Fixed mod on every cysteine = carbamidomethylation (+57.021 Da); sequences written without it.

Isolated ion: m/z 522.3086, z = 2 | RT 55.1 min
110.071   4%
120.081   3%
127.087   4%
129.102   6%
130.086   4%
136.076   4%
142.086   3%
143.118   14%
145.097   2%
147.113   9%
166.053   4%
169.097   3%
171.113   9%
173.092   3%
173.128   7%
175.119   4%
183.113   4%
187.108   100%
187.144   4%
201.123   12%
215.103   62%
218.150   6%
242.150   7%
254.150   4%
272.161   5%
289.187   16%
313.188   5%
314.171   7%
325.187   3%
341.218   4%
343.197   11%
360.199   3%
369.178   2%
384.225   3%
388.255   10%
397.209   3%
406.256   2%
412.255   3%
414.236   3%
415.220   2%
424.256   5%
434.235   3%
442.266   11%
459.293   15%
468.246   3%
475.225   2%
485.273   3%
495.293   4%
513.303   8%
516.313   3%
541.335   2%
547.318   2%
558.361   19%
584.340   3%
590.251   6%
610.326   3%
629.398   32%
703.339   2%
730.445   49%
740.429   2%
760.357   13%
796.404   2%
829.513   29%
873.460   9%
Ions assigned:
* 147.113 = y(1)
* 218.150 = y(2)
* 289.187 = y(3)
* 388.255 = y(4)
* 459.293 = y(5)
* 558.361 = y(6)
* 629.398 = y(7)
* 730.445 = y(8)
* 829.513 = y(9)
* 215.103 = b(2)
* 314.171 = b(3)
* 415.220 = b(4)
* 129.102 = y(1)-H2O
* 130.086 = y(1)-NH3
* 201.123 = y(2)-NH3
* 272.161 = y(3)-NH3
* 442.266 = y(5)-NH3
* 541.335 = y(6)-NH3
* 406.256 = y(9)-H2O(2+)
* 397.209 = b(4)-H2O
* 468.246 = b(5)-H2O
* 187.108 = a(2)
* 513.303 = p-H2O(2+)
* 145.097 = internal TA-CO
* 173.092 = internal TA
* 242.150 = internal AVA
* 313.188 = internal AVAA
* 343.197 = internal TAVA
Proposed sequence: DVVTAVAVAAK
Reliability: confident, 99%
Elemental formula: C46H82N12O15 | Calculated monoisotopic mass: 1042.6023 Da | Precursor mass error: +0.4 ppm | Bonds covered: 9 of 10 | Taxon: Dehalobacter restrictus
Likely interfering peptide: GLLGIDDQGR (2+), giving b(2) 171.113, y(1) 175.119, b(4) 341.218, y(3) 360.199, y(4) 475.225, y(5) 590.251, y(6) 703.339, y(7) 760.357

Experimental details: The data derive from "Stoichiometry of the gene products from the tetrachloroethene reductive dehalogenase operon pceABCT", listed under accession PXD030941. The sample comes from Dehalobacter restrictus. Proteins were proteolysed with trypsin. Instrument: Orbitrap Exploris 480; fragmentation: HCD.